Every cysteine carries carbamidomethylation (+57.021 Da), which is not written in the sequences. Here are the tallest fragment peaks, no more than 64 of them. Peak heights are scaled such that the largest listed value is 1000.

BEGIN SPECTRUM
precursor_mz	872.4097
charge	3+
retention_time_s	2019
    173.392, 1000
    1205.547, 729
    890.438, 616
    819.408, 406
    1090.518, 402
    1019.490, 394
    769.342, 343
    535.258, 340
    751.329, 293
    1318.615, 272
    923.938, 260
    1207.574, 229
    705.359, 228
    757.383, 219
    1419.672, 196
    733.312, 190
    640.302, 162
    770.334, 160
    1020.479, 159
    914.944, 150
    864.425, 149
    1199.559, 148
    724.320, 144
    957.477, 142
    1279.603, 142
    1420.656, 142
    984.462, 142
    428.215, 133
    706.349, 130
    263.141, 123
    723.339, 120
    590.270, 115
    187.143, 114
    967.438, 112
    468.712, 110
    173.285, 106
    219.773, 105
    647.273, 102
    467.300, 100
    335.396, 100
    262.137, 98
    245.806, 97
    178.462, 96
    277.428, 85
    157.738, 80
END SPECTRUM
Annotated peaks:
| m/z | ion |
|---|---|
| 262.137 | y2 +DK |
| 535.258 | y4 +CL |
| 705.359 | y6 +GL |
| 819.408 | y7 +N |
| 890.438 | y8 +A |
| 1019.490 | y9 +Q[Deamidated] |
| 1090.518 | y10 +A |
| 1205.547 | y11 +D |
| 1318.615 | y12 +L |
| 1419.672 | y13 +T |
| 923.938 | y17²⁺ |
| 769.342 | b8 |
| 967.438 | b10 +PT |
| 914.944 | y17-H2O²⁺ |
| 1199.559 | y23-NH3²⁺ |
| 751.329 | b8-H2O |
| 1279.603 | b13-H2O |
| 428.215 | internal PTTQ |
Proposed peptide: LSGSSSSYPTTQTLDAQ[Deamidated]ANGLCLDK (confident)
Modifications: deamidation on Q17 | Elemental formula: C108H175N29O44S | Precursor error: +0.2 ppm | Explained intensity: 54% | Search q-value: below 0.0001 | Protein: Septum formation-related domain-containing protein (FEAC_27440, A0A0D8FRB0) | Organism: Ferrimicrobium acidiphilum | Stretches of unproven order: L1-Y8, P9-T10, T11-Q12, G20-L21, C22-L23, D24-K25

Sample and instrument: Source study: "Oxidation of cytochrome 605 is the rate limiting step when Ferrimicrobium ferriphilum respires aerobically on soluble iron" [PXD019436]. The material is from Ferrimicrobium acidiphilum DSM 19497. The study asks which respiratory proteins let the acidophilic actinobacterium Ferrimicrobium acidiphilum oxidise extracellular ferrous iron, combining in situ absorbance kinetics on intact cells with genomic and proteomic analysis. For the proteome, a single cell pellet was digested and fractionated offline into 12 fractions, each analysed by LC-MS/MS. Sample details: run type: fraction series; strain: DSM 19497; material: cells; fraction: basic reverse phase fraction 08. Protease: trypsin. Note that the data were acquired on Orbitrap Fusion with HCD fragmentation.